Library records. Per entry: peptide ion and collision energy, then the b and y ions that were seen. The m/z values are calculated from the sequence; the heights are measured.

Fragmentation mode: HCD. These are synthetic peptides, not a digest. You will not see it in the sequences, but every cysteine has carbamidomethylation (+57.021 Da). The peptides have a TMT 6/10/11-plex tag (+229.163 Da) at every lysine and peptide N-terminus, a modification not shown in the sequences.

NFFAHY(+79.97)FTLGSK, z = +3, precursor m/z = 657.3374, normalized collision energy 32
376.276 : 31 "y1+"
423.727 : 62 "b5++"
463.308 : 24 "y2+"
491.282 : 4 "b2+"
520.329 : 74 "y3+"
545.241 : 100 "b6++"
618.776 : 43 "b7++"
631.313 : 9 "y8++"
633.413 : 38 "y4+"
638.350 : 9 "b3+"
669.299 : 27 "b8++"
709.387 : 39 "b4+"
725.842 : 6 "b9++"
734.461 : 34 "y5+"
754.352 : 4 "b10++"
846.446 : 8 "b5+"
881.529 : 25 "y6+"
1124.559 : 10 "y7+"

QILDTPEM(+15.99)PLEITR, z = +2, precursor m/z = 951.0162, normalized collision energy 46
175.119 : 36 "y1+"
276.167 : 10 "y2+"
358.229 : 100 "b1+"
389.251 : 17 "y3+"
471.313 : 36 "b2+"
518.293 : 4 "y4+"
584.397 : 15 "b3+"
699.424 : 44 "b4+"
728.430 : 14 "y6+"
800.472 : 16 "b5+"
897.524 : 1 "b6+"
1026.567 : 5 "b7+"

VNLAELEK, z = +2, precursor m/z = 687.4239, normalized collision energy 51
329.239 : 70 "b1+"
376.276 : 28 "y1+"
443.282 : 100 "b2+"
505.318 : 11 "y2+"
556.366 : 31 "b3+"
618.402 : 6 "y3+"
627.403 : 20 "b4+"
747.445 : 2 "y4+"
756.445 : 11 "b5+"
818.482 : 2 "y5+"

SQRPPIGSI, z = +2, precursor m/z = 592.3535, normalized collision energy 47
132.102 : 30 "y1+"
219.134 : 22 "y2+"
276.155 : 8 "y3+"
317.202 : 76 "b1+"
349.711 : 8 "b4++"
389.239 : 3 "y4+"
398.237 : 8 "b5++"
445.261 : 59 "b2+"
454.779 : 3 "b6++"
483.290 : 5 "b7++"
486.292 : 27 "y5+"
526.806 : 8 "b8++"
583.345 : 100 "y6+"
601.362 : 8 "b3+"
739.446 : 3 "y7+"
867.505 : 5 "y8+"

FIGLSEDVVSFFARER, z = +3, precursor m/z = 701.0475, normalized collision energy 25
175.119 : 47 "y1+"
304.162 : 4 "y2+"
377.239 : 12 "b1+"
413.222 : 4 "y6++"
456.738 : 5 "y7++"
555.806 : 100 "y9++"
613.320 : 18 "y10++"
660.428 : 12 "b4+"
678.368 : 5 "y5+"
721.357 : 6 "y12++"
747.460 : 4 "b5+"
806.410 : 19 "y14++"
825.437 : 4 "y6+"
862.952 : 28 "y15++"
876.503 : 13 "b6+"
899.490 : 7 "b14++"
912.469 : 10 "y7+"
964.012 : 86 "b15++"
991.530 : 67 "b7+"
1011.537 : 5 "y8+"
1090.598 : 16 "b8+"
1189.667 : 5 "b9+"

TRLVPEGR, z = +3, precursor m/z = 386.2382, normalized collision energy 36
175.119 : 37 "y1+"
229.622 : 15 "y4++"
232.140 : 58 "y2+"
244.163 : 44 "b2++"
300.705 : 7 "b3++"
331.218 : 9 "b1+"
350.239 : 24 "b4++"
361.183 : 16 "y3+"
398.766 : 5 "b5++"
413.748 : 2 "y7++"
458.236 : 100 "y4+"
463.287 : 13 "b6++"
487.319 : 4 "b2+"
491.798 : 9 "b7++"
557.304 : 19 "y5+"
600.403 : 2 "b3+"
670.388 : 16 "y6+"
699.471 : 4 "b4+"

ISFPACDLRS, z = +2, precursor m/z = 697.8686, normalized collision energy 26
262.151 : 1 "y2+"
343.254 : 15 "b1+"
375.235 : 89 "y3+"
430.286 : 7 "b2+"
577.355 : 16 "b3+"
645.347 : 18 "b9++"
745.445 : 5 "b5+"
818.383 : 15 "y7+"
905.475 : 2 "b6+"
965.451 : 6 "y8+"
1020.502 : 100 "b7+"
1052.483 : 23 "y9+"
1133.586 : 4 "b8+"